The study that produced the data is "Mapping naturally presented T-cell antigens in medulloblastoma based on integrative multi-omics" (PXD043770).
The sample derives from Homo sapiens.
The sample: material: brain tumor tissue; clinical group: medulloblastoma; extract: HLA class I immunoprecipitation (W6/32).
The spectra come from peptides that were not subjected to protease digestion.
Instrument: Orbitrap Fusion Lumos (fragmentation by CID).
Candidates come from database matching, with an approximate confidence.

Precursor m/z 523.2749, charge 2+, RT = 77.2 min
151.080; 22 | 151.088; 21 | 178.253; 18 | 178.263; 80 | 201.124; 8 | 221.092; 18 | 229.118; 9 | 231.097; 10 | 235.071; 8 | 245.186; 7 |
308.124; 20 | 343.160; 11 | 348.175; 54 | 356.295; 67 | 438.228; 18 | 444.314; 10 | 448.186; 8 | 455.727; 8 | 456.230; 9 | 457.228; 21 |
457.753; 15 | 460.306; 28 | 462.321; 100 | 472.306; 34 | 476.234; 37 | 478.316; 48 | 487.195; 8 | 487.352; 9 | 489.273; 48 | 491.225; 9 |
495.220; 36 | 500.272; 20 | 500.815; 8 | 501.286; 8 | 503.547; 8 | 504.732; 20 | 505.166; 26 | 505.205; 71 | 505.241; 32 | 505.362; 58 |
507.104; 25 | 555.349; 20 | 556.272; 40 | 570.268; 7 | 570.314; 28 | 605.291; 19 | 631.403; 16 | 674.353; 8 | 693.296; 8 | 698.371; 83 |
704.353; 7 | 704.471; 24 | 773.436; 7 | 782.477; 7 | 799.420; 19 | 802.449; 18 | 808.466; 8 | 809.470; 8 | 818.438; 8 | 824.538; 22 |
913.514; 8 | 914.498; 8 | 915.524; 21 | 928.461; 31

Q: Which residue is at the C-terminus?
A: V, that is, valine.

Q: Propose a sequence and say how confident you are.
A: DIIDLQTEV (very high)

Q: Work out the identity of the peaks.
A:
b6 698.37
y3 348.18
y4 476.23
b8 928.46
b5 570.31
b4 457.23
b7 799.42
b2 229.12
a2 201.12
y6 704.35

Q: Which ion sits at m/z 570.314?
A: m/z 570.314 is identified as b5, representing the first 5 residues (DIIDL), charge 1+.